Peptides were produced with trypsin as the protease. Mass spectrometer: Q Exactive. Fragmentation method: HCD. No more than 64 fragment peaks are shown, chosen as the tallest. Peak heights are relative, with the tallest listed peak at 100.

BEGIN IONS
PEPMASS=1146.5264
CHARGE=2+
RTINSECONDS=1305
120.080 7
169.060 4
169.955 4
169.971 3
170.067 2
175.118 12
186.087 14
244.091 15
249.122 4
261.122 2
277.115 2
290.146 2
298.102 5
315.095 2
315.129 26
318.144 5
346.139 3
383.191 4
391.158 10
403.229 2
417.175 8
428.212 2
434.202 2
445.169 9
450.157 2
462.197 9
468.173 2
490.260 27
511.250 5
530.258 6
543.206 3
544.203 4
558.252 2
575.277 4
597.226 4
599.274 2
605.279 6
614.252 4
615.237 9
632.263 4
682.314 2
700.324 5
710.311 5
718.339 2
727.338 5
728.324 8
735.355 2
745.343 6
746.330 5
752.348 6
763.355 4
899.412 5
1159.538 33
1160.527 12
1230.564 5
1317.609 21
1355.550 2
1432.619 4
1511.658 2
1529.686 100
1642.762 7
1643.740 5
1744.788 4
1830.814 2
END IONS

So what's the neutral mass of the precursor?
Neutral mass = 2 × (m/z − 1.00728) = 2291.038 Da.

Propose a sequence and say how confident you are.
ANEFSTLPDSAPYFFDSIDR
Confidence: 99%

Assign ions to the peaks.
120.080 [imm F], 169.060 [b(2)-NH3], 175.118 [y(1)], 186.087 [b(2)], 244.091 [internal NE], 249.122 [internal EF-CO], 261.122 [internal PY], 277.115 [internal EF], 290.146 [y(2)], 298.102 [b(3)-NH3], 315.129 [b(3)], 391.158 [internal NEF], 403.229 [y(3)], 434.202 [a(4)], 445.169 [b(4)-NH3], 462.197 [b(4)], 490.260 [y(4)], 605.279 [y(5)], 632.263 [b(6)-H2O], 745.343 [b(7)-H2O], 746.330 [b(7)-NH3], 752.348 [y(6)], 763.355 [b(7)], 899.412 [y(7)], 1159.538 [y(9)], 1230.564 [b(12)], 1317.609 [y(11)], 1432.619 [y(12)], 1511.658 [y(13)-H2O], 1529.686 [y(13)], 1642.762 [y(14)]

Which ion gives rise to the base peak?
m/z 1529.686: y(13), the last 13 residues (PDSAPYFFDSIDR), charge 1+.